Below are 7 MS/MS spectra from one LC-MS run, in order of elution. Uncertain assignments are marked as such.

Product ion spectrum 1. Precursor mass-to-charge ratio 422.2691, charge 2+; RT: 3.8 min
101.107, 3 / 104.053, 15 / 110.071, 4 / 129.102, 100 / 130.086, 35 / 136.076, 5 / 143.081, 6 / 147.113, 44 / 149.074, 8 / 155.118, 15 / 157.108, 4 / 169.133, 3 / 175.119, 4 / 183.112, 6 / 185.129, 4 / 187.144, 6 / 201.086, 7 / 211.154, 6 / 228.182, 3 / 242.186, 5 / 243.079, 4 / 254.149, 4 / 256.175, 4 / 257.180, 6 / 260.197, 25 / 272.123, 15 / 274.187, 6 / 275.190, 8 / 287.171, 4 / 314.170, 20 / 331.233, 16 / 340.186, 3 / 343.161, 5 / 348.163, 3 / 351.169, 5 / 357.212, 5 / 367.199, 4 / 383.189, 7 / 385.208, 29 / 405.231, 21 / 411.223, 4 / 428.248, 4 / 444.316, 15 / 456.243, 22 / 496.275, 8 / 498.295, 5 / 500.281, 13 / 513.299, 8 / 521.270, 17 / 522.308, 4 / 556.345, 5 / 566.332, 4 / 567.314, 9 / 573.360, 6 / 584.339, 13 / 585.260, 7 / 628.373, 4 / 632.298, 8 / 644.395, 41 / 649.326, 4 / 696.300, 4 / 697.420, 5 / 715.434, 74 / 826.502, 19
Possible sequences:
- KAAELALK (0.99)
Molecular formula: C38H70N10O11
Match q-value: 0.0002
Order taken from the database: none
Assigned peaks:
129.10 → y1-H2O
715.43 → y7
147.11 → y1
644.40 → y6
130.09 → y1-NH3
385.21 → AAEL internal
260.20 → y2
314.17 → AEL internal
331.23 → y3
444.32 → y4
272.12 → AAE internal
584.34 → b6
567.31 → b6-NH3
513.30 → b5
496.28 → b5-NH3
383.19 → b4-NH3
201.09 → AE internal
183.11 → b2-NH3
573.36 → y5
143.08 → AA internal
242.19 → y2-H2O
556.35 → a6
697.42 → b7
254.15 → b3-NH3
566.33 → b6-H2O
185.13 → LA internal
101.11 → a1

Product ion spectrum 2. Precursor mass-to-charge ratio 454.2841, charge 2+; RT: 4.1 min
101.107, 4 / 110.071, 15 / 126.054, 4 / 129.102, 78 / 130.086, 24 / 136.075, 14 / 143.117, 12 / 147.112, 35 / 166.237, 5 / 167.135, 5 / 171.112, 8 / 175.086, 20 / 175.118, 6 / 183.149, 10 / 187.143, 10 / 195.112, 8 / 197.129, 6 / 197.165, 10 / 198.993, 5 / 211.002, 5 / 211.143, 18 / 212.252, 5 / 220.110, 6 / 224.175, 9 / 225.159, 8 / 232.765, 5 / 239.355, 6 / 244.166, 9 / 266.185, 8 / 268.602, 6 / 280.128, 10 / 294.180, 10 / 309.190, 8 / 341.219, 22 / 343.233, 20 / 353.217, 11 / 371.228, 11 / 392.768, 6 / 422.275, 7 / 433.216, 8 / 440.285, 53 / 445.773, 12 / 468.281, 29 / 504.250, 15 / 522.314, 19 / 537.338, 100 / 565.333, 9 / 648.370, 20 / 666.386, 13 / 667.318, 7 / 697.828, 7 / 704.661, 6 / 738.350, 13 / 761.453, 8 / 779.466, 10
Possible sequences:
- KLEPPPVK (0.99)
Molecular formula: C43H74N10O11
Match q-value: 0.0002
Order taken from the database: P6-V7
Assigned peaks:
537.34 → y5
129.10 → y1-H2O
440.29 → y4
147.11 → y1
468.28 → b4
130.09 → y1-NH3
648.37 → y6-H2O
343.23 → y3
666.39 → y6
445.77 → parent-NH3++
353.22 → b3-H2O
371.23 → b3
294.18 → PPV internal
779.47 → y7
224.18 → b2-H2O
565.33 → b5
225.16 → b2-NH3
195.11 → PP internal
761.45 → b7
422.28 → y4-H2O
197.13 → PV internal
101.11 → a1

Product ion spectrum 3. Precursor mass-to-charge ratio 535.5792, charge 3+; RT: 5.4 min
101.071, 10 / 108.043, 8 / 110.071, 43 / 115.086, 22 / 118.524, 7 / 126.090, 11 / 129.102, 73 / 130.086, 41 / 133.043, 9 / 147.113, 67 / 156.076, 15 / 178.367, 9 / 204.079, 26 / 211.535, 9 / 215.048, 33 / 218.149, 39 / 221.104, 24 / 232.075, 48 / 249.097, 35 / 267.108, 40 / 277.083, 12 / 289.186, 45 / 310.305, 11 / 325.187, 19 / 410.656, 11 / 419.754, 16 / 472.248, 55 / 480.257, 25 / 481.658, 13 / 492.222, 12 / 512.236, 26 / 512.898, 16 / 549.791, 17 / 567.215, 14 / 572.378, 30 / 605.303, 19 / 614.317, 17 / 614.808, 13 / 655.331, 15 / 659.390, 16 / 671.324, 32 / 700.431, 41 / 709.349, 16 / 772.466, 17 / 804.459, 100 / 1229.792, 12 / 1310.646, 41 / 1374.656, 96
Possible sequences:
- AC[Carbamidomethyl]MEEM[Oxidation]HQVAIAAK (0.55)
- AC[Carbamidomethyl]M[Oxidation]EEMHQVAIAAK (0.30)
Assigned peaks for the leading candidate:
129.10 → y1-H2O
147.11 → y1
232.08 → b2
289.19 → y3
110.07 → immonium H
130.09 → y1-NH3
700.43 → y7
218.15 → y2
572.38 → y6
204.08 → a2
101.07 → immonium Q
133.04 → immonium C(cam)

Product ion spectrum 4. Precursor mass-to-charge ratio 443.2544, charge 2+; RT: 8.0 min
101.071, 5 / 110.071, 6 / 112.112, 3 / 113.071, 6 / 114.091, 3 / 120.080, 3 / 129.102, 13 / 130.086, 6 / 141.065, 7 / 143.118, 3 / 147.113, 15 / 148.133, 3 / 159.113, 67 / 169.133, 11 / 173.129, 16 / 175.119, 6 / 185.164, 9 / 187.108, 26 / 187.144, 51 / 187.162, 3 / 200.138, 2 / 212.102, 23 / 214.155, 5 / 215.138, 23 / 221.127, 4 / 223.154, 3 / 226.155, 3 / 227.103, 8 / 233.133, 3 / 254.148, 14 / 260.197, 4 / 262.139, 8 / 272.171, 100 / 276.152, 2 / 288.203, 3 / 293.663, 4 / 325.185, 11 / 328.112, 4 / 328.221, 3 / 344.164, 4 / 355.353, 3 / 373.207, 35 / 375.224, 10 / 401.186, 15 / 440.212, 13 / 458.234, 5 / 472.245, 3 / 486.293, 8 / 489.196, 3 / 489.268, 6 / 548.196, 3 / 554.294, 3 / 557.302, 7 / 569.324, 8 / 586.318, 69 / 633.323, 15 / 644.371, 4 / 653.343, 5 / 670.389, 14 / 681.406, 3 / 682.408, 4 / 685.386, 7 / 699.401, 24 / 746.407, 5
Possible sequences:
- SVIPNIDK (0.99)
Molecular formula: C39H68N10O13
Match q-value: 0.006
Order taken from the database: S1-V2
Assigned peaks:
586.32 → y5
159.11 → a2
187.11 → b2
699.40 → y6
147.11 → y1
440.21 → PNID internal
129.10 → y1-H2O
325.19 → IPN internal
375.22 → y3
262.14 → y2
130.09 → y1-NH3
489.27 → y4
293.66 → y5++
472.25 → y4-NH3

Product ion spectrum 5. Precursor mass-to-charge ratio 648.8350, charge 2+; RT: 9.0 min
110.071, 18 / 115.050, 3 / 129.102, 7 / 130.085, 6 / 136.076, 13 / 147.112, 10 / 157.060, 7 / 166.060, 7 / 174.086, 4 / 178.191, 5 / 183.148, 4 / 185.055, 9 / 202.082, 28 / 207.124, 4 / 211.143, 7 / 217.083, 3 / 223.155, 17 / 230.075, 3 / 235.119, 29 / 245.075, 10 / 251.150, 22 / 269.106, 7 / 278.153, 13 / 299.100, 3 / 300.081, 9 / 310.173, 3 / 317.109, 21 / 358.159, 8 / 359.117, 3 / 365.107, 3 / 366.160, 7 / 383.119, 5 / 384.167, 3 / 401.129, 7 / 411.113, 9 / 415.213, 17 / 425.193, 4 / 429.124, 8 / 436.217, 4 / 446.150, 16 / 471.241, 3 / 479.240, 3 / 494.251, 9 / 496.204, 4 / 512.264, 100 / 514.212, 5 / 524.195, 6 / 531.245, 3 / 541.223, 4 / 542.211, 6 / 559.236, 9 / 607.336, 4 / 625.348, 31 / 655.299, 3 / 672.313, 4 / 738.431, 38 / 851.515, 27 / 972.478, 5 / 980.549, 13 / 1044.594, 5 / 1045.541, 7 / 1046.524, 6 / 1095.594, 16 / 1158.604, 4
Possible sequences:
- SNDELLLPHMK (0.99)
Molecular formula: C56H93N15O18S
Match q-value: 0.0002
Order taken from the database: S1-N2
Assigned peaks:
512.26 → y4
738.43 → y6
625.35 → y5
235.12 → PH internal
202.08 → b2
851.52 → y7
317.11 → b3
110.07 → immonium H
415.21 → y3
1095.59 → y9
446.15 → b4
278.15 → y2
980.55 → y8
147.11 → y1
245.08 → DE internal
185.06 → b2-NH3
494.25 → y4-H2O
559.24 → b5
300.08 → b3-NH3
429.12 → b4-NH3
358.16 → DEL internal
129.10 → y1-H2O
366.16 → PHM internal
211.14 → LP internal
269.11 → HM internal
542.21 → b5-NH3
130.09 → y1-NH3
672.31 → b6
183.15 → LP-CO internal
207.12 → PH-CO internal
541.22 → b5-H2O
174.09 → a2
655.30 → b6-NH3
359.12 → NDE internal
299.10 → b3-H2O
230.08 → ND internal
471.24 → DELL internal
479.24 → LPHM internal
217.08 → DE-CO internal

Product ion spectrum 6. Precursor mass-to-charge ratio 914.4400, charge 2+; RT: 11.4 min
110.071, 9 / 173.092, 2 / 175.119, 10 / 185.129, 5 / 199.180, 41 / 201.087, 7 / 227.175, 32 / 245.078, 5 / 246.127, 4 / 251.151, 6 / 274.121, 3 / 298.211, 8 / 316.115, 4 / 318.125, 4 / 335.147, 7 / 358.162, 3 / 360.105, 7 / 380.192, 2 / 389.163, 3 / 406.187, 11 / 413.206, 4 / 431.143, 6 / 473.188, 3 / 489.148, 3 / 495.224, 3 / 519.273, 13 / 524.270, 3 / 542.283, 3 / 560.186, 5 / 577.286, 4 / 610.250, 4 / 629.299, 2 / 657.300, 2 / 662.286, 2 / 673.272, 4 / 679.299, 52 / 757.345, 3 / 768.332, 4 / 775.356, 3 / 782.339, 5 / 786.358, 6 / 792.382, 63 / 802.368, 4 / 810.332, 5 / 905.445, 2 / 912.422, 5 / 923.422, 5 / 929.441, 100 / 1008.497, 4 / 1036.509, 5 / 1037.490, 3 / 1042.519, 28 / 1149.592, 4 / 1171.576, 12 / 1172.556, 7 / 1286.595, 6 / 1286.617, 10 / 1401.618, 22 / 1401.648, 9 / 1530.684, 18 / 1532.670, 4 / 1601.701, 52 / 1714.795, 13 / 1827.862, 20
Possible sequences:
- LLAEDDELHLC[Carbamidomethyl]LAC[Carbamidomethyl]R (0.99)
Molecular formula: C76H126N22O26S2
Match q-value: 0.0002
Order taken from the database: none
Assigned peaks:
929.44 → y7
792.38 → y6
1601.70 → y13
679.30 → y5
199.18 → a2
227.18 → b2
1042.52 → y8
1401.62 → y11
1827.86 → parent
1530.68 → y12
1714.80 → y14
519.27 → y4
1171.58 → y9
406.19 → y3
175.12 → y1
110.07 → immonium H
298.21 → b3
335.15 → y2
360.11 → EDD internal
201.09 → AE internal
431.14 → AEDD internal
786.36 → b7
1286.60 → y10
251.15 → LH internal
1036.51 → b9
912.42 → y7-NH3
185.13 → LA internal
245.08 → ED internal
316.12 → AED internal
1149.59 → b10
318.13 → y2-NH3
246.13 → LC[Carbamidomethyl]-CO internal
577.29 → y9-H2O++
768.33 → b7-H2O
1008.50 → a9
524.27 → b5-H2O
473.19 → DDEL internal
389.16 → y3-NH3
489.15 → EDDE internal
274.12 → LC[Carbamidomethyl] internal
775.36 → y6-NH3
542.28 → b5
358.16 → DEL internal
173.09 → AE-CO internal
662.29 → y5-NH3
657.30 → b6
380.19 → ELH internal
905.45 → parent-H2O++

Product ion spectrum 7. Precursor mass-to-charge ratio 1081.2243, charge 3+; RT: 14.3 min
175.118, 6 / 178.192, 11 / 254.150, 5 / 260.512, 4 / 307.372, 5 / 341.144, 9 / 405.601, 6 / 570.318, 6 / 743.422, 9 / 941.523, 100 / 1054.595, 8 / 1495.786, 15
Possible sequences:
- LSAAQVLQHPWVQGC[Carbamidomethyl]APENTLPTPMVLQR (0.60)
- none of these (0.40)
Assigned peaks:
941.52 → y8
1495.79 → y13
341.14 → PEN internal
743.42 → y6
1054.60 → y9
175.12 → y1
570.32 → b6
254.15 → b3-H2O

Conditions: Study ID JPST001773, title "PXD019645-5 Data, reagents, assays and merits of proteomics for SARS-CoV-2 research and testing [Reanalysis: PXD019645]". Deep-scale proteomes of cell line models used in SARS-CoV-2 research (Calu-3, Caco-2, ACE2-transfected A549, Vero E6) and proteome changes upon viral infection of Vero E6 cells, reanalysed here. Digest: trypsin. Which instrument? Orbitrap Fusion Lumos.